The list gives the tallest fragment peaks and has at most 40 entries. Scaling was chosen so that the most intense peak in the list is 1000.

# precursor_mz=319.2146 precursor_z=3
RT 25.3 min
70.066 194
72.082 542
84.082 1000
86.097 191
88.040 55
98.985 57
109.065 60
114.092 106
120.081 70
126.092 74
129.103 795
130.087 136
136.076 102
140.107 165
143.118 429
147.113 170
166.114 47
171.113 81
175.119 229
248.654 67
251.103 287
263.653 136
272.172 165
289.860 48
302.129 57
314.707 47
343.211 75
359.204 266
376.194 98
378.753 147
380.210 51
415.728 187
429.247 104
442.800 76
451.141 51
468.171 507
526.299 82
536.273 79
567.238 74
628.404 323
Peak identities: 147.11 = y1 +K; 628.40 = y5; 314.71 = y5++; 378.75 = y6++ +K; 442.80 = y7++ +K; 129.10 = y1-H2O; 130.09 = y1-NH3; 70.07 = P immonium; 72.08 = V immonium; 84.08 = K-NH3 immonium
Top candidate: AKKPK(+56.03)TVK
Confidence in the match: highly likely, 85%
Chemical formula: C44H82N12O11
Calculated monoisotopic mass: 954.6226 Da
Intensity explained: 46%
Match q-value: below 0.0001
Organism: Homo sapiens
Neutral mass: 954.622 Da

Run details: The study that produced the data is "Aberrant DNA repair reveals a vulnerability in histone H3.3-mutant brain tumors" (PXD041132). Origin (species): Homo sapiens. Experimental condition: strain: U2OS; material: cells (histone gel bands from total extract). Proteolysis: trypsin. Mass spectrometer: Q Exactive HF. Fragmentation method: HCD.